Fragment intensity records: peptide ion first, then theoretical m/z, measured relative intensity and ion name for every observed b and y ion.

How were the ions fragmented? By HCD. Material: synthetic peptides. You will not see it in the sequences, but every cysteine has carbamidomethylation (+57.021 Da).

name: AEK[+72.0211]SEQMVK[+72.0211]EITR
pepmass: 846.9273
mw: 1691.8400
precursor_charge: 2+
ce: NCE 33
m/z Intensität Zuordnung
175.12 100 y1
201.09 6 b2
276.17 15 y2
389.25 16 y3
401.20 25 b3
488.23 12 b8^2
488.24 12 b4
518.29 15 y4
718.41 40 y5
817.48 35 y6
948.52 36 y7
1076.58 40 y8
1205.62 39 y9
1292.65 66 y10
$$$$

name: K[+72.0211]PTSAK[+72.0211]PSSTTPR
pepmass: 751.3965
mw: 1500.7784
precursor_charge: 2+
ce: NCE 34
m/z Intensität Zuordnung
175.12 4 y1
272.17 5 y2
298.18 19 b2
373.20 1 y7^2
373.22 3 y3
399.22 16 b3
473.25 3 y8^2
474.27 2 y4
486.26 3 b4
552.29 1 y10^2
557.29 13 b5
561.30 2 y5
648.33 3 y6
651.34 14 y12^2
745.38 100 y7
757.41 8 b6
945.50 24 y8
1016.54 21 y9
1103.57 33 y10
1204.62 34 y11
1301.67 22 y12
$$$$

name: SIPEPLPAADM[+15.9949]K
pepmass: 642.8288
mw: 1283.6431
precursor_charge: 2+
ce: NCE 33
m/z Intensität Zuordnung
147.11 53 y1
201.12 21 b2
294.15 14 y2
298.18 7 b3
324.65 19 y6^2
409.18 4 y3
429.72 13 y8^2
480.21 8 y4
542.77 10 y10^2
648.30 96 y6
858.44 100 y8
1084.53 18 y10
$$$$

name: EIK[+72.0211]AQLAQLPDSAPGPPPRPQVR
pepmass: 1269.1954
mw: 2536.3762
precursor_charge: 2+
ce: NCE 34
m/z Intensität Zuordnung
175.12 47 y1
499.30 16 y4
629.85 100 y12^2
826.47 14 b7
946.56 13 y8
1067.61 22 b9
1258.70 60 y12
1470.78 9 y14
$$$$

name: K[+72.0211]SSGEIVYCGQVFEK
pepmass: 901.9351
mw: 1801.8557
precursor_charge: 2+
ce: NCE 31
m/z Intensität Zuordnung
147.11 30 y1
276.16 22 y2
288.16 100 b2
375.19 69 b3
423.22 79 y3
432.21 15 b4
515.74 4 y8^2
522.29 52 y4
548.75 1 b9^2
561.25 51 b5
650.35 17 y5
674.34 29 b6
707.37 55 y6
773.40 15 b7
936.47 6 b8
1153.52 1 b10
1428.68 12 y12
$$$$

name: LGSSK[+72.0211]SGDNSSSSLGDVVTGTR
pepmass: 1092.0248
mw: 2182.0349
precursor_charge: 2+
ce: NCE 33
m/z Intensität Zuordnung
175.12 100 y1
258.14 11 b3
804.42 86 y8
917.51 41 y9
1004.54 65 y10
1091.57 28 y11
1092.48 77 b11
1178.60 91 y12
1265.63 66 y13
1379.68 11 y14
1494.70 18 y15
$$$$

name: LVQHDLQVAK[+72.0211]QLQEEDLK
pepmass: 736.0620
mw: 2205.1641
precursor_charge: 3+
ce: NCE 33
m/z Intensität Zuordnung
147.11 26 y1
213.16 6 b2
260.20 36 y2
341.22 5 b3
375.22 19 y3
417.73 21 b7^2
437.73 3 y7^2
467.26 7 b8^2
478.28 9 b4
504.27 22 y4
593.30 37 b5
601.82 6 y9^2
602.84 6 b10^2
633.31 39 y5
706.39 41 b6
723.41 18 b12^2
761.37 45 y6
834.45 100 b7
874.45 78 y7
916.48 6 b15^2
933.52 60 b8
1002.51 50 y8
1004.55 77 b9
1030.54 4 b17^2
1202.63 42 y9
1204.67 20 b10
1273.66 20 y10
1332.73 8 b11
1372.73 3 y11
$$$$